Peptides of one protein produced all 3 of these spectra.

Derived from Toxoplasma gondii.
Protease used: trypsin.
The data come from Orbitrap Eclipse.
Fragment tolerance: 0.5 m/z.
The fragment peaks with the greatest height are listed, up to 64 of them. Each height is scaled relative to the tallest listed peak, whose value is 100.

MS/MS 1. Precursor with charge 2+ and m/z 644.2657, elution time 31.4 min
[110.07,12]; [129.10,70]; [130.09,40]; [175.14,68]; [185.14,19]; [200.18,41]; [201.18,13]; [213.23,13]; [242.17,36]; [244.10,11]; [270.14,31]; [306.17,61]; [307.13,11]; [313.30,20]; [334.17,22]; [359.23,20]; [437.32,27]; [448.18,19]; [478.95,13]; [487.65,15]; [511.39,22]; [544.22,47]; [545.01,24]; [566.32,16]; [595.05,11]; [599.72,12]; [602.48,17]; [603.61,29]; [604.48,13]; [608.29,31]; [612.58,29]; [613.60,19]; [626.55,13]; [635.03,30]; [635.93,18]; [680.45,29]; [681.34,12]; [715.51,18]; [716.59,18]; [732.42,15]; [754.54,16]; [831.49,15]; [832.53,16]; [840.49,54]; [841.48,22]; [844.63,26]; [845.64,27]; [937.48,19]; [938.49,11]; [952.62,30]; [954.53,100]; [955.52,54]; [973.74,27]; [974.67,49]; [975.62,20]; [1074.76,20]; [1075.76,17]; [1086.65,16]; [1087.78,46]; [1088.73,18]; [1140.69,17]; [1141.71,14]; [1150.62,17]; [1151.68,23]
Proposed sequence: M[+15.9949]WNC[+57.0215]NEYVR 99%
Ion assignments: y1 = 175.14, y3 = 437.32, y4 = 566.32, y5 = 680.45, y6 = 840.49, y7 = 954.53, y8 = 1140.69, b2 = 334.17, b3 = 448.18, b4 = 608.29, y7-NH3 = 937.48, a2 = 306.17, prec-H2O++ = 635.03, y5 iso1 = 681.34, y6 iso1 = 841.48, y7-NH3 iso1 = 938.49, y7 iso1 = 955.52, y8 iso1 = 1141.71

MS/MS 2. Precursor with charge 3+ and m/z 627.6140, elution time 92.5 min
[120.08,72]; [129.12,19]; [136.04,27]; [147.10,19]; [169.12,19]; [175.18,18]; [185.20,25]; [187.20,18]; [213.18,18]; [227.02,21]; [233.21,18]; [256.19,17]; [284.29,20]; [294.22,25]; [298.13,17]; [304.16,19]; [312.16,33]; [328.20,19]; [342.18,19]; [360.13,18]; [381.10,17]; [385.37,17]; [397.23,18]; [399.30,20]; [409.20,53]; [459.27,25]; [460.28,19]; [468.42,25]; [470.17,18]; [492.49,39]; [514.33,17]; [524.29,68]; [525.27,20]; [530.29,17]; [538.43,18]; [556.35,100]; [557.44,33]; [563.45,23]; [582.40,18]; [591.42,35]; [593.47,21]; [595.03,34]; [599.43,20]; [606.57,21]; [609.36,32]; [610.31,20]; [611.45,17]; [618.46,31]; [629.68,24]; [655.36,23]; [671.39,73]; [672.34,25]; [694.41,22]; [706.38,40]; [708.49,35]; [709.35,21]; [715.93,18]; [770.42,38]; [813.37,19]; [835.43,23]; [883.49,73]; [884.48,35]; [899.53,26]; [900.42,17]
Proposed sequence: DPFPVDPDVEDVFDM[+15.9949]K 99%
Ion assignments: y1 = 147.10, y2 = 294.22, y3 = 409.20, y5 = 655.36, y5++ = 328.20, y6 = 770.42, y7 = 899.53, b2 = 213.18, b3 = 360.13, b6 = 671.39, b3-H2O = 342.18, a2 = 185.20, y4 or b5 = 556.35, b8 or y15++ = 883.49, immonium F = 120.08, b6 iso1 = 672.34, y7 iso1 = 900.42

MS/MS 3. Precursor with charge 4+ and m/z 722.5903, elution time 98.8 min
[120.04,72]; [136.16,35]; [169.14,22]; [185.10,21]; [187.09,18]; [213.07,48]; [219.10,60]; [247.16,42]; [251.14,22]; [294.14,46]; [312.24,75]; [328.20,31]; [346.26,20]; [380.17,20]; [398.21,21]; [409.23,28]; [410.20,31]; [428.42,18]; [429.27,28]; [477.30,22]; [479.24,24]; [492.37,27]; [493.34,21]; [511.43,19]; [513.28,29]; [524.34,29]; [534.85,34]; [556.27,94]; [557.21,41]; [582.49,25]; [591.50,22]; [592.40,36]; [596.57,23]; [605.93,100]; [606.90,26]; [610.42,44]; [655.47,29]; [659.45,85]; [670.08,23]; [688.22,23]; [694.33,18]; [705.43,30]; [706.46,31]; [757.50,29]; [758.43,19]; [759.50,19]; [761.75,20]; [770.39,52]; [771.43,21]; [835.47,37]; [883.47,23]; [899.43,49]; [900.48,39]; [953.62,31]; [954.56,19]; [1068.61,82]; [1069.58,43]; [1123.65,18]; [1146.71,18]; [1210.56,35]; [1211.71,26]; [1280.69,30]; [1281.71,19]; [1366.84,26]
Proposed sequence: VFYSLPDGKDPFPVDPDVEDVFDM[+15.9949]K 99%
Ion assignments: y2 = 294.14, y3 = 409.23, y4 = 556.27, y5 = 655.47, y5++ = 328.20, y6 = 770.39, y7 = 899.43, y10 = 1210.56, y10++ = 605.93, y13++ = 761.75, y15++ = 883.47, b2 = 247.16, b3 = 410.20, b12 = 1366.84, b4-H2O = 479.24, a2 = 219.10, b5 or b11++ = 610.42, immonium F = 120.04, immonium Y = 136.16, y4 iso1 = 557.21, y6 iso1 = 771.43, y10 iso1 = 1211.71

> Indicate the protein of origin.
Cytochrome c oxidase subunit, putative (TGME49_209260, A0A125YN86).

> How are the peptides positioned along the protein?
VFYSLPDGKDPFPVDPDVEDVFDMK (235-259), DPFPVDPDVEDVFDMK (244-259), MWNCNEYVR (267-275).

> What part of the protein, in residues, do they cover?
Sequence coverage is 11% (34 of 310 residues).